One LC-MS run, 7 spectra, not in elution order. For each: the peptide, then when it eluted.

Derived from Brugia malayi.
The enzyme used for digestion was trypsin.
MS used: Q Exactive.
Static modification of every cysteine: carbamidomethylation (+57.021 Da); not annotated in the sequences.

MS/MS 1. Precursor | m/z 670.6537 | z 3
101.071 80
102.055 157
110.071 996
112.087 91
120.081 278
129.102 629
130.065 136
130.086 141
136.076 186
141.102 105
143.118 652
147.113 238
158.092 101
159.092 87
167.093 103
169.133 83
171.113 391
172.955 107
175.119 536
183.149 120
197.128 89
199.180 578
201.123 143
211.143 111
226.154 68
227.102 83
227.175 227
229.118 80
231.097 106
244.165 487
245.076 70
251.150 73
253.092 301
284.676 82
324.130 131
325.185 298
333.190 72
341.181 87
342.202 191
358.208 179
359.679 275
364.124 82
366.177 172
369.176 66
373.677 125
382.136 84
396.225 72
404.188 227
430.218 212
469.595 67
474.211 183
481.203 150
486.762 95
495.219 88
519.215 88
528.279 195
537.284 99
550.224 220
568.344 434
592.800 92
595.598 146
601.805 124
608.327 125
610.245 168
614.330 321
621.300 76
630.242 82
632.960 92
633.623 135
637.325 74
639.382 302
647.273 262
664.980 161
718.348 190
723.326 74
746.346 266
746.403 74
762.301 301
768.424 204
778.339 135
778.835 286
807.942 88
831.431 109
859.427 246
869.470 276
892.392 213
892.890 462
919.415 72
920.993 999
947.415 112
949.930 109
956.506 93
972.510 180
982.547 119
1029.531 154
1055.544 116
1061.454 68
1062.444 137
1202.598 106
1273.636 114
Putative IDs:
1) IIDLHDEINGKDQDNDR 0.99
Annotation:
imm(Q): 101.07
imm(E): 102.06
imm(H): 110.07
imm(R-NH3): 112.09
y1-NH3: 158.09
y1: 175.12
a2: 199.18
b2: 227.18
b3: 342.20
internal HDE-H2O: 364.12
internal DLH: 366.18
internal HDE: 382.14
y3: 404.19
y8++: 474.21
internal DLHD: 481.20
internal LHDE: 495.22
y4: 519.22
y5-NH3: 630.24
y16+++: 632.96
y5: 647.27
precursor-NH3+++: 664.98
y6: 762.30
y13++: 778.34
y15++: 892.39
y8: 947.42
y9: 1061.45
tR = 145.1 min

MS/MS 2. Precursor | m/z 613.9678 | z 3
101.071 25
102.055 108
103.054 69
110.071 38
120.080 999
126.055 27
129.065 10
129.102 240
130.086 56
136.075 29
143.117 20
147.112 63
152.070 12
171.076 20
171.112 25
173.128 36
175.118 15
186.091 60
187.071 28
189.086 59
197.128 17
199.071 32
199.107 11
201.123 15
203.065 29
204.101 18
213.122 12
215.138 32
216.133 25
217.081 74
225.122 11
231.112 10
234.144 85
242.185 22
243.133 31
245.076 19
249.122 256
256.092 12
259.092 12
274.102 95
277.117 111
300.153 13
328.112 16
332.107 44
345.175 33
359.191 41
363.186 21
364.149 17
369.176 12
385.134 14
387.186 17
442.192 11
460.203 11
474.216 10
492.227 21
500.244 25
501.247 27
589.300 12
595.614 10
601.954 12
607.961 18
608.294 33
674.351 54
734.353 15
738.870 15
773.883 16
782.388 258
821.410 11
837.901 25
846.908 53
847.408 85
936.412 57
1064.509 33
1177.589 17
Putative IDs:
1) FESEGLLKSDELEESK 0.99
Annotation:
imm(E): 102.06
imm(F): 120.08
y1-H2O: 129.10
y1-NH3: 130.09
internal GL-CO: 143.12
y1: 147.11
internal GL: 171.11
internal EG: 187.07
internal ES-CO: 189.09
internal ES-H2O: 199.07
internal SD: 203.07
internal EL-CO: 215.14
y2-H2O: 216.13
internal ES: 217.08
internal EL-H2O: 225.12
y2: 234.14
internal LK: 242.19
internal EL: 243.13
internal DE: 245.08
a2: 249.12
internal SEG-H2O: 256.09
internal EE: 259.09
internal SEG: 274.10
b2: 277.12
internal EGL: 300.15
internal SDE: 332.11
y3-H2O: 345.18
y3: 363.19
b3: 364.15
internal SEGL: 387.19
internal KSDE: 460.20
y4-H2O: 474.22
y4: 492.23
y10++: 589.30
precursor-H2O+++: 607.96
precursor-NH3+++: 608.29
y12++: 674.35
y6: 734.35
y13++: 738.87
y14++: 782.39
y15-H2O++: 837.90
y15++: 846.91
y15++ isotope: 847.41
y8: 936.41
y9: 1064.51
y10: 1177.59
tR = 139.9 min

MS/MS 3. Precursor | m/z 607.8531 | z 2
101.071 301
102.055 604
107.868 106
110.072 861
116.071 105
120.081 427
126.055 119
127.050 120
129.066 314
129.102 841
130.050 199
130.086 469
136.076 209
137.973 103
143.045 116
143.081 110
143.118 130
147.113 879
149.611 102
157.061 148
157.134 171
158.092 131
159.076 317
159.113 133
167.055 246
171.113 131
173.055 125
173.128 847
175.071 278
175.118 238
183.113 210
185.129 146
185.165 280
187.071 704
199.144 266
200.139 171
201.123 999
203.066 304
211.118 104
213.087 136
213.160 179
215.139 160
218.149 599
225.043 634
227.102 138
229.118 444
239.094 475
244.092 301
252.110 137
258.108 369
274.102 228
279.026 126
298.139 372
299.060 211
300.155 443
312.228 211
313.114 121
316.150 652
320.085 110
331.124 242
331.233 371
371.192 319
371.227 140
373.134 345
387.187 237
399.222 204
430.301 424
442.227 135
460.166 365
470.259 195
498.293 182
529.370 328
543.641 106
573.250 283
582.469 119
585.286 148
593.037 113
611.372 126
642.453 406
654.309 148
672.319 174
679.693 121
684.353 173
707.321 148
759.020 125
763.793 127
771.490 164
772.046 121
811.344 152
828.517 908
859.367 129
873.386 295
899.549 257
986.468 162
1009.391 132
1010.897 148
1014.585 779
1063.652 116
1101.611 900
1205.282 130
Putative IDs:
1) ISDAGEIVVIAK 0.99
Annotation:
imm(E): 102.06
y1-H2O: 129.10
y1-NH3: 130.09
y1: 147.11
a2: 173.13
b2-H2O: 183.11
y2-H2O: 200.14
b2: 201.12
y2: 218.15
internal DAG: 244.09
internal AGE: 258.11
internal SDA: 274.10
b3-H2O: 298.14
internal GEI: 300.16
internal IVV: 312.23
b3: 316.15
internal SDAG: 331.12
y3: 331.23
internal AGEI: 371.19
internal DAGE: 373.13
b4: 387.19
internal GEIV: 399.22
y4: 430.30
y5: 529.37
b6: 573.25
y6: 642.45
y7: 771.49
y8: 828.52
y9: 899.55
y10: 1014.59
y11: 1101.61
tR = 127.0 min

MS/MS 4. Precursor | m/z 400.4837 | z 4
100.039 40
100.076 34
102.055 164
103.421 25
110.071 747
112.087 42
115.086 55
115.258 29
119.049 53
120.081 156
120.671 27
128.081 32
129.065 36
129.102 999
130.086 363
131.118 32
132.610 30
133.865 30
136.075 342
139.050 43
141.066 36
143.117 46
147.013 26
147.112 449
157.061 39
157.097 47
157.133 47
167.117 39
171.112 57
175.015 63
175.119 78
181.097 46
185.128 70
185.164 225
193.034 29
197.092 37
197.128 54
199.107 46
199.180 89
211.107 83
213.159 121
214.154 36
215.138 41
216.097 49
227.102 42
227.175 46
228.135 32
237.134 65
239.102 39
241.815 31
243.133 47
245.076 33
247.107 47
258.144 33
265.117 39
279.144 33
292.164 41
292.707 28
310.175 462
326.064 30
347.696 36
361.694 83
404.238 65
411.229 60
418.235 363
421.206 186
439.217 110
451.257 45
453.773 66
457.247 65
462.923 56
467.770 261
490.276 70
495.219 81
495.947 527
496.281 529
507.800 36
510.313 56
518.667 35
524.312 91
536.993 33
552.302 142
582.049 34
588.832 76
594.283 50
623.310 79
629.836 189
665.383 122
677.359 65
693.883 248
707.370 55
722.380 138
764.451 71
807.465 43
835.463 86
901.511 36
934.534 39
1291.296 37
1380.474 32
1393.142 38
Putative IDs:
1) IVKDELHVIIEYK 0.99
Annotation:
imm(E): 102.06
imm(H): 110.07
y1-H2O: 129.10
y1-NH3: 130.09
imm(Y): 136.08
y1: 147.11
a2: 185.16
internal II-CO: 199.18
y3-H2O++: 211.11
b2: 213.16
internal EL-CO: 215.14
internal II: 227.18
internal HV: 237.13
internal EL: 243.13
internal DE: 245.08
y2-H2O: 292.16
y2: 310.18
b7++: 418.24
y3-H2O: 421.21
y3: 439.22
y7++: 451.26
y11+++: 462.92
b8++: 467.77
internal DELH: 495.22
y12+++: 495.95
y12+++ isotope: 496.28
y8++: 507.80
b9++: 524.31
y4: 552.30
y10++: 629.84
y5: 665.38
y11++: 693.88
y6: 764.45
a7: 807.47
b7: 835.46
y7: 901.51
b8: 934.53
tR = 159.7 min

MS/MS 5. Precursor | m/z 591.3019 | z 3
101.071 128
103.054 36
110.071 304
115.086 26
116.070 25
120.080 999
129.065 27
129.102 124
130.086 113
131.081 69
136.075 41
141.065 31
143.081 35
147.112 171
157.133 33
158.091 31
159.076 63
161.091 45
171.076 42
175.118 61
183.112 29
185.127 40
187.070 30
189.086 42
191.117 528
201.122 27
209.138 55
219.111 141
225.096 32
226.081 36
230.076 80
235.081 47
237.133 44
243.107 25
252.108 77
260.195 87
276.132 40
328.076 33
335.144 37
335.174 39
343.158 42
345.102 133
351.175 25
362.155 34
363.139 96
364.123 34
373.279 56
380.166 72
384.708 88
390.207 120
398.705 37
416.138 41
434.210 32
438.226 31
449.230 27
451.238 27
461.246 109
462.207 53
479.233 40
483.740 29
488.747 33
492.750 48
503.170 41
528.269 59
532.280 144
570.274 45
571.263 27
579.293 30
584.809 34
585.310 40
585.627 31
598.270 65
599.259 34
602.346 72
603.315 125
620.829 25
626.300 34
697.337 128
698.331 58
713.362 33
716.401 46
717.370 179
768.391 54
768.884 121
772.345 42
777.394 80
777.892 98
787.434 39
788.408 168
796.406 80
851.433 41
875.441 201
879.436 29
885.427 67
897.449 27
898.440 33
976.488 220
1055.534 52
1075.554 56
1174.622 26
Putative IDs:
1) AFQNHVVTSADNDLIK 0.99
Annotation:
imm(Q): 101.07
imm(H): 110.07
imm(F): 120.08
y1-H2O: 129.10
y1-NH3: 130.09
internal SA-CO: 131.08
internal SA-H2O: 141.07
y1: 147.11
internal SA: 159.08
internal TS-CO: 161.09
internal TS-H2O: 171.08
internal VT-H2O: 183.11
internal AD: 187.07
internal TS: 189.09
a2: 191.12
internal VT: 201.12
internal HV-CO: 209.14
b2: 219.11
internal DN: 230.08
internal HV: 237.13
internal QN: 243.11
internal NH: 252.11
y2: 260.20
internal FQ: 276.13
internal NDL: 343.16
internal DND: 345.10
internal NHV: 351.18
y3: 373.28
internal QNH: 380.17
b7++: 398.71
internal ADND: 416.14
y8++: 438.23
b8++: 449.23
internal QNHV: 479.23
b9-H2O++: 483.74
y9++: 488.75
b9++: 492.75
b10++: 528.27
a5: 570.27
precursor-NH3+++: 585.63
b5: 598.27
y5: 602.35
b6: 697.34
y13++: 713.36
y6: 717.37
y14-H2O++: 768.39
y14-NH3++: 768.88
y14++: 777.39
y14++ isotope: 777.89
y7: 788.41
b7: 796.41
y8: 875.44
b8-H2O: 879.44
b8: 897.45
y9: 976.49
y10: 1075.55
y11: 1174.62
tR = 139.9 min

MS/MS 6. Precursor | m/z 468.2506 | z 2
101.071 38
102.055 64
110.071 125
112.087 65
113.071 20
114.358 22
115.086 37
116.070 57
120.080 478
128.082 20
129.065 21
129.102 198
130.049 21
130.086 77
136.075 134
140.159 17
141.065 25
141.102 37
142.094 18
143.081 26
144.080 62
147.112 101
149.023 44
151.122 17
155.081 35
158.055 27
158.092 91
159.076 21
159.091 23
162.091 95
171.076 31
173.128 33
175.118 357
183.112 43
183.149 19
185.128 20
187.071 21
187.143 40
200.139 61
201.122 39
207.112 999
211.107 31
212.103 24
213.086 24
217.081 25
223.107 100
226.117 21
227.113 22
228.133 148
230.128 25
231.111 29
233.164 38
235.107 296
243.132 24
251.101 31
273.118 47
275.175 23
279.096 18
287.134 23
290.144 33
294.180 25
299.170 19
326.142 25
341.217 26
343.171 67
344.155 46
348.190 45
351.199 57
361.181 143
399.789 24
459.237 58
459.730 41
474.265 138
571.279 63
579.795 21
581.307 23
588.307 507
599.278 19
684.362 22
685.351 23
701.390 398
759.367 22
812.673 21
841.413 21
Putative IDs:
1) SFINLADR 0.99
Annotation:
imm(R-NH3): 112.09
imm(F): 120.08
y1-NH3: 158.09
internal AD-CO: 159.08
y1: 175.12
internal LA: 185.13
internal AD: 187.07
internal IN-CO: 200.14
a2: 207.11
internal IN: 228.13
b2: 235.11
y2-NH3: 273.12
y2: 290.14
internal NLA: 299.17
internal INL: 341.22
y3-H2O: 343.17
y3-NH3: 344.16
b3: 348.19
y6++: 351.20
y3: 361.18
y4: 474.27
y5-NH3: 571.28
y5: 588.31
y6-NH3: 684.36
y6: 701.39
tR = 132.8 min

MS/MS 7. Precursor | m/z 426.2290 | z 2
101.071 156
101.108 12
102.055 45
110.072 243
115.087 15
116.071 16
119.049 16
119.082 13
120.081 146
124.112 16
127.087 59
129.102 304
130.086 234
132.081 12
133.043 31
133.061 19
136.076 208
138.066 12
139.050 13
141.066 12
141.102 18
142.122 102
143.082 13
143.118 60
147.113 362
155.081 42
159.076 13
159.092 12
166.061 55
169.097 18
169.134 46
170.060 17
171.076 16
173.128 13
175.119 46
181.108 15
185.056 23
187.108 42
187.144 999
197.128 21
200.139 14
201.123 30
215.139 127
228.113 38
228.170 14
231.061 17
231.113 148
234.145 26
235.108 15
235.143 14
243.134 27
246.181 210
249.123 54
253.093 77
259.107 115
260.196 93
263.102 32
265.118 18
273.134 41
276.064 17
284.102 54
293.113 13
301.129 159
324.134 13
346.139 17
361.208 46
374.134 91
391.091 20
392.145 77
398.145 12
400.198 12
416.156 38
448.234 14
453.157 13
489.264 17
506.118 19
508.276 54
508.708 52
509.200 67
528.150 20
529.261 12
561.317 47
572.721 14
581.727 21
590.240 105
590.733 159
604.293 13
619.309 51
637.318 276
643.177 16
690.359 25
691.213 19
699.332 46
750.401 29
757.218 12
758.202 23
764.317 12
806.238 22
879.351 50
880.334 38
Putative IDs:
1) TIEFDVK 0.99
Annotation:
imm(K): 101.11
imm(E): 102.06
imm(F): 120.08
y1-H2O: 129.10
y1-NH3: 130.09
y1: 147.11
a2: 187.14
b2-H2O: 197.13
b2: 215.14
y2-H2O: 228.17
y2: 246.18
y3: 361.21
internal EFD-H2O: 374.13
internal EFD: 392.15
y4: 508.28
y5-H2O: 619.31
y5: 637.32
y6: 750.40
Further peaks fit a co-eluting peptide: VYHDCDDNLK (3+, m/z 426.85): y2 260.20, b3 400.20, y4 489.26, y5 604.29, y7 879.35
tR = 123.6 min